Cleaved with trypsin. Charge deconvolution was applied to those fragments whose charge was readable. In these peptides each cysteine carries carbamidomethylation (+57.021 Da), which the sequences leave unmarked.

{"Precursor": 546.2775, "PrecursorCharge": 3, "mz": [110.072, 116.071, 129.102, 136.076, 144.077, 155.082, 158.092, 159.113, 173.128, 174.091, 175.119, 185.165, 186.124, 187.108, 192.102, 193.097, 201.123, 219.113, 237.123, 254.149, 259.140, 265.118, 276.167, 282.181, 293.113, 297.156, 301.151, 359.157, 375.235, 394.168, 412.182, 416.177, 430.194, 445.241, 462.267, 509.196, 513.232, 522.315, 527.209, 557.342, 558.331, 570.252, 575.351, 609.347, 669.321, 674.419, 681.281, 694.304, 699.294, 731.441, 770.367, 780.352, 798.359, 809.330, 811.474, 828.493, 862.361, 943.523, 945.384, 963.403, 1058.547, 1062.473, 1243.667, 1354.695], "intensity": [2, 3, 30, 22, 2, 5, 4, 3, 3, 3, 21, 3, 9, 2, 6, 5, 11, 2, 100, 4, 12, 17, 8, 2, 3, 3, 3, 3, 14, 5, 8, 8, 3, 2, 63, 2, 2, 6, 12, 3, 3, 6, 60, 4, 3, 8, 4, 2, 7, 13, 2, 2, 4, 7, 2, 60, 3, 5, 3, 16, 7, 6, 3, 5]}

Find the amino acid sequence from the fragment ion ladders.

Given a precursor m/z of 546.2775 and a charge of 3+, the neutral mass equals 1635.811 Da.

Starting from water plus a proton (19.018), the y series reads from the C-terminus:
y1 175.119: +156.101 = R
y2 276.167: +101.048 = T
y3 375.235: +99.068 = V
y4 462.267: +87.032 = S
y5 575.351: +113.084 = L/I
y6 674.419: +99.068 = V
y7 731.441: +57.022 = G
y8 828.493: +97.052 = P
y9 943.523: +115.030 = D
y10 1058.547: +115.024 = D
y12 1243.667: +185.120 = tentatively G + K, order unknown
What is left from the last y ion to MH+: 393.15 = a gap of unknown composition

Starting from a proton (1.007), the b series reads from the N-terminus:
b2 265.118: +264.111 = tentatively T + Y, order unknown
b? 694.304: +429.186 = a gap of unknown composition
b? 809.330: +115.026 = D
b? 963.403: +154.073 = tentatively G + P, order unknown
b? 1062.473: +99.070 = V

The complement of y 1243.667 lies 129.04 from b 265.118: E

These steps get as far as [gap 264.111]E[gap 185.120]DDPGVLSVTR, leaving the gaps open. Read L as L or I.

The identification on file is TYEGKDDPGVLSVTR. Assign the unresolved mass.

TY accounts for the 264.111 gap (calc. 264.111).
GK accounts for the 185.120 gap (calc. 185.116).
The whole peptide comes to 1635.810 Da, against 1635.811 measured.

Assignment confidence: very strong, 99%
Fragment ions: 136.076 -> Y immonium; 155.082 -> internal-PG; 158.092 -> y1-NH3; 159.113 -> internal-SV-CO; 173.128 -> internal-LS-CO; 175.119 -> y1; 186.124 -> internal-GK; 187.108 -> internal-SV; 201.123 -> internal-LS; 237.123 -> a2; 254.149 -> internal-PGV; 259.140 -> y2-NH3; 265.118 -> b2; 276.167 -> y2; 293.113 -> internal-YE; 301.151 -> internal-GKD; 359.157 -> internal-KDD; 375.235 -> y3; 416.177 -> internal-GKDD; 430.194 -> internal-EGKD; 445.241 -> y4-NH3; 462.267 -> y4; 557.342 -> y5-H2O; 575.351 -> y5; 674.419 -> y6; 694.304 -> b6; 731.441 -> y7; 809.330 -> b7; 811.474 -> y8-NH3; 828.493 -> y8; 943.523 -> y9; 963.403 -> b9; 1058.547 -> y10; 1062.473 -> b10; 1243.667 -> y12; 1354.695 -> y13-H2O